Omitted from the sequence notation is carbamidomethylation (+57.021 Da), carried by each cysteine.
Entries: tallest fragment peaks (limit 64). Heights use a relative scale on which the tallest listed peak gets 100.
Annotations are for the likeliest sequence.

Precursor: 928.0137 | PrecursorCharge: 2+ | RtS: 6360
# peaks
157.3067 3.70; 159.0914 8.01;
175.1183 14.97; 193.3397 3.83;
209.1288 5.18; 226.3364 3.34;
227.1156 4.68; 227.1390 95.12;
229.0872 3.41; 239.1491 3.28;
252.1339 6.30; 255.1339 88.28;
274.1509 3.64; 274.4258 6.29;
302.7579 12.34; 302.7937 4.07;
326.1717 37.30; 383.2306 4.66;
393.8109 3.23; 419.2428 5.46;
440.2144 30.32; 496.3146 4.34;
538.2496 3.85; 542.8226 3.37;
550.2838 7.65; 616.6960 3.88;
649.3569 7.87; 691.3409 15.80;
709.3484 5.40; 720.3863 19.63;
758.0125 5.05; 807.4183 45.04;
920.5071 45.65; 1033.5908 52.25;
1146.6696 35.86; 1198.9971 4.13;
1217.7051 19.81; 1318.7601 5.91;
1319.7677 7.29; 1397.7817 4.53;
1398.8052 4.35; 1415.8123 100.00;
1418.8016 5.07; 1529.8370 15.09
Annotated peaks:
175.1183,y1+ +R
419.2428,y3+ +ML
550.2838,y4+ +M
649.3569,y5+ +V
720.3863,y6+ +A
807.4183,y7+ +S
920.5071,y8+ +L
1033.5908,y9+ +L
1146.6696,y10+ +L
1217.7051,y11+ +A
1318.7601,y12+ +T
1415.8123,y13+ +P
1529.8370,y14+ +N
255.1339,b2+ +[Delta:H(2)C(2)]-DL
326.1717,b3+ +A
440.2144,b4+ +N
709.3484,b7+ +PTA
1397.7817,y13-H2O+
691.3409,b7-H2O+
227.1390,a2+
383.2306,internal PTAL
496.3146,internal PTALL
1319.7677,y12+ isotope
Top candidate: [Delta:H(2)C(2)]-DLANPTALLLSAVMMLR [probable, 85%]
Calculated monoisotopic mass: 1854.0107 Da | Mass error: +1.2 ppm | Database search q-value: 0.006 | Taxon: Drosophila melanogaster | Measured neutral mass: 1854.013 Da | Order taken from the database: D1-L2, M15-L16

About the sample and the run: Sample from Drosophila melanogaster. The sample: material: flight muscle. Proteolysis: trypsin. Mass spectrometer: Q Exactive HF. Fragmentation method: HCD.